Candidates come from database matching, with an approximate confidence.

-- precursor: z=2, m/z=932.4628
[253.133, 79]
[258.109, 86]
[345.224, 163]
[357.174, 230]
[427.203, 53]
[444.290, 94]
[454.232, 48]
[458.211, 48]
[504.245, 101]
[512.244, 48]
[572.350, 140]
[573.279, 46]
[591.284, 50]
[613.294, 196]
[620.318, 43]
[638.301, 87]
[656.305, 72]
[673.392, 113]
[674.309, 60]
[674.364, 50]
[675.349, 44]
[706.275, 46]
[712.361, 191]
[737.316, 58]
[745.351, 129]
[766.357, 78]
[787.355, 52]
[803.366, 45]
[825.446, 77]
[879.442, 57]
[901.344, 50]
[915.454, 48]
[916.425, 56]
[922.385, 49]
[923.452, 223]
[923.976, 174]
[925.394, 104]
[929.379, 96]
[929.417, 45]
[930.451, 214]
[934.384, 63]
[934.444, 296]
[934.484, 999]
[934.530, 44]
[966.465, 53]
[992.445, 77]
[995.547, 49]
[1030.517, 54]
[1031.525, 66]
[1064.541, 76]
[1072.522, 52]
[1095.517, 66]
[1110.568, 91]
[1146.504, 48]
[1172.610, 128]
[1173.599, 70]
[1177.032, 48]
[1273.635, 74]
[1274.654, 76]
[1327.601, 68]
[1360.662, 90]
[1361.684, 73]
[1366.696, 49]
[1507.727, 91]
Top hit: [+42.0106]-SQVFSTAADNQTQVGIR 0.85; something unlisted 0.15
Modified residues: acetylation on the N-terminus
Formula: C78H126N24O29
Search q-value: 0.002
Neutral mass: 1862.911 Da
Labelled peaks: {"258.109": "b2", "345.224": "y3", "357.174": "b3", "444.290": "y4", "504.245": "b4", "572.350": "y5", "591.284": "b5", "673.392": "y6", "674.309": "b6-H2O", "745.351": "b7-H2O", "923.452": "precursor-H2O^2+", "1030.517": "y9", "1031.525": "y9 iso1", "1172.610": "y11", "1273.635": "y12", "1360.662": "y13", "1507.727": "y14"}

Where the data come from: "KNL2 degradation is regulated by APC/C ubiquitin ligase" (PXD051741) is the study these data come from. Species: Arabidopsis thaliana. The sample: extract: IgG bead affinity purification, in-gel tryptic digest. The protease used was trypsin. The experiment used maXis as its mass spectrometer.